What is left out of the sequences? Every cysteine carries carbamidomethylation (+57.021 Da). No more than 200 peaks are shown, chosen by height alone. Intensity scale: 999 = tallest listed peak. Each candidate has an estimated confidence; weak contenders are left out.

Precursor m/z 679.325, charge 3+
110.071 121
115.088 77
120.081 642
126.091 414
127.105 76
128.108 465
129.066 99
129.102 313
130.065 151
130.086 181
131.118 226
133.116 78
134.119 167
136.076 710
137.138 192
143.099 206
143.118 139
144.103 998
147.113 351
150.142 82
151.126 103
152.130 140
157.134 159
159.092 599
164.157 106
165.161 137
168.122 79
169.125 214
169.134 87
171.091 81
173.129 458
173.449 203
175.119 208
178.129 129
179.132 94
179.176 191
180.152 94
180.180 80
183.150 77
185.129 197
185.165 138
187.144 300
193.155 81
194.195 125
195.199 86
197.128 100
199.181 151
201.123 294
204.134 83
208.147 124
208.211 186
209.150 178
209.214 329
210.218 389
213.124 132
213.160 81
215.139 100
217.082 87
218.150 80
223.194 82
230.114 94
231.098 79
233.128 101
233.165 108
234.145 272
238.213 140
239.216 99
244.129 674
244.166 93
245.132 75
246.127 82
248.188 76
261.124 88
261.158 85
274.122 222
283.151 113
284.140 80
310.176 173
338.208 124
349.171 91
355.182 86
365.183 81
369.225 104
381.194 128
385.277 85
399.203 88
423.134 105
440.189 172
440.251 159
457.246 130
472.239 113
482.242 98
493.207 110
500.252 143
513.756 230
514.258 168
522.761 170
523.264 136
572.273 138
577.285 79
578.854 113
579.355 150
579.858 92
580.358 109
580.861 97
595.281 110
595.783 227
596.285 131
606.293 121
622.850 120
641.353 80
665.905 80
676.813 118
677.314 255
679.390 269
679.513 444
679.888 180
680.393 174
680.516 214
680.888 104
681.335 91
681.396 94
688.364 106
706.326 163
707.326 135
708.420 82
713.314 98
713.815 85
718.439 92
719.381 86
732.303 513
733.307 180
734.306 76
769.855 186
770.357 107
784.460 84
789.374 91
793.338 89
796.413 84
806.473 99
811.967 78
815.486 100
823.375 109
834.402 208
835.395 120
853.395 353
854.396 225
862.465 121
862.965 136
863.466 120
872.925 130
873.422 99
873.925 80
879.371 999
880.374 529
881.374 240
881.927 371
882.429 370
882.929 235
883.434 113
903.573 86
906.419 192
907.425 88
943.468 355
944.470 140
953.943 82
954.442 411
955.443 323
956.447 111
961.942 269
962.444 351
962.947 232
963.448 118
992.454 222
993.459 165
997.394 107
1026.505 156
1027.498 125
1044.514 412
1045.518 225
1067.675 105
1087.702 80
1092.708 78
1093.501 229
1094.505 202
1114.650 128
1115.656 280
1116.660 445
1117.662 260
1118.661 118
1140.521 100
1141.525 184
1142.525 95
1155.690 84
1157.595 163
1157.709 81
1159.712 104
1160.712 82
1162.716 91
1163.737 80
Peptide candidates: {"LCVRPTSETLFCDFYK": 0.99}
Elemental formula: C91H138N22O27S2
Intensity explained: 33%
Residues whose order the peaks leave open: V3-E8
Ions assigned:
| m/z | ion |
|---|---|
| 147.113 | y1 |
| 310.176 | y2 |
| 457.246 | y3 |
| 572.273 | y4 |
| 732.303 | y5 |
| 879.371 | y6 |
| 440.189 | y6++ |
| 992.454 | y7 |
| 1093.501 | y8 |
| 881.927 | y14++ |
| 961.942 | y15++ |
| 274.122 | b2 |
| 943.468 | b8 |
| 472.239 | b8++ |
| 1044.514 | b9 |
| 522.761 | b9++ |
| 1157.595 | b10 |
| 129.102 | y1-H2O |
| 130.086 | y1-NH3 |
| 872.925 | y14-H2O++ |
| 355.182 | b3-H2O |
| 796.413 | b7-H2O |
| 399.203 | b7-NH3++ |
| 1026.505 | b9-H2O |
| 513.756 | b9-H2O++ |
| 246.127 | a2 |
| 423.134 | internal FCD |
| 120.081 | immonium F |
| 136.076 | immonium Y |
| 514.258 | b9-H2O++ isotope |
| 523.264 | b9++ isotope |
| 733.307 | y5 isotope |
| 734.306 | y5 2nd isotope |
| 873.422 | y14-H2O++ isotope |
| 873.925 | y14-H2O++ 2nd isotope |
| 880.374 | y6 isotope |
| 881.374 | y6 2nd isotope |
| 882.429 | y14++ isotope |
| 882.929 | y14++ 2nd isotope |
| 883.434 | y14++ 3rd isotope |
| 944.470 | b8 isotope |
| 962.444 | y15++ isotope |
| 962.947 | y15++ 2nd isotope |
| 963.448 | y15++ 3rd isotope |
| 993.459 | y7 isotope |
| 1045.518 | b9 isotope |
| 1094.505 | y8 isotope |

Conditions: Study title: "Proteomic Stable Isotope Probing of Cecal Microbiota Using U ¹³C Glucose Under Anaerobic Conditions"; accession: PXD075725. Sample conditions: organism: mouse cecal microbiota; treatment: 100% U-13C glucose labelling; medium: deoxygenated M9 medium with 0.3 g/L sodium thioglycolate; setting: anaerobic incubation. Proteins were subjected to digestion with trypsin. MS instrument: Orbitrap Fusion Lumos | fragmentation: HCD.